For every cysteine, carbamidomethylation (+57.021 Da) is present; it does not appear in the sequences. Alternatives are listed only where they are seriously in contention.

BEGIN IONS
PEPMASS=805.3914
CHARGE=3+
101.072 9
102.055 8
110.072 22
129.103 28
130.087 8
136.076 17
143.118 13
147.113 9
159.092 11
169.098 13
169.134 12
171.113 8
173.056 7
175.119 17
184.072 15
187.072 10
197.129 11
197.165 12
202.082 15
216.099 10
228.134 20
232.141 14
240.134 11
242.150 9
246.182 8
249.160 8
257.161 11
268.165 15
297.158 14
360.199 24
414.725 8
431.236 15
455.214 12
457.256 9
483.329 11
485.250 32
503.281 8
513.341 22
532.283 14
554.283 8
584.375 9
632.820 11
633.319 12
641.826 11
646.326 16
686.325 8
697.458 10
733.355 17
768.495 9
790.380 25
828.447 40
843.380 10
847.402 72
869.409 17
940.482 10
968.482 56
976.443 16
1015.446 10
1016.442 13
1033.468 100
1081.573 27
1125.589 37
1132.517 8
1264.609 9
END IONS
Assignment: YLAHPTEGVLNSVGEGGSNTAGAGR [99%]
Mods: none
Matched intensity: 61%
Bond coverage: 16 of 24
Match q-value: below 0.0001
Source protein: Proteasome regulatory particle (rpn-7, Q7RZ97)
Protein positions: 54-78
Taxon: Neurospora crassa
Observed mass: 2413.152 Da
Identified fragments:
175.12 y(1)
232.14 y(2)
360.20 y(4)
431.24 y(5)
532.28 y(6)
646.33 y(7)
733.36 y(8)
790.38 y(9)
847.40 y(10)
976.44 y(11)
1033.47 y(12)
485.25 b(4)
869.41 b(8)
968.48 b(9)
1081.57 b(10)
641.83 b(12)^2+
1015.45 y(12)-H2O
1016.44 y(12)-NH3
632.82 b(12)-H2O^2+
249.16 a(2)
457.26 a(4)
940.48 a(9)
184.07 internal NS-H2O
187.07 internal EG
202.08 internal NS
216.10 internal NT
228.13 internal LN
102.06 E immonium
110.07 H immonium
136.08 Y immonium
633.32 b(12)-H2O^2+ isotope

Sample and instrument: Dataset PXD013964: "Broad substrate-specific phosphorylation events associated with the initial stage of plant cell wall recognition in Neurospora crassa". Species: Neurospora crassa. Sample details: strain: FGSC 2489; genotype: wild type; medium: Vogel's salts, pre-grown on 2% sucrose; treatment: D-galacturonic acid + L-rhamnose; dose: 1 mM each; time: 2 minute. Proteins were proteolysed with trypsin. Measured on Q Exactive.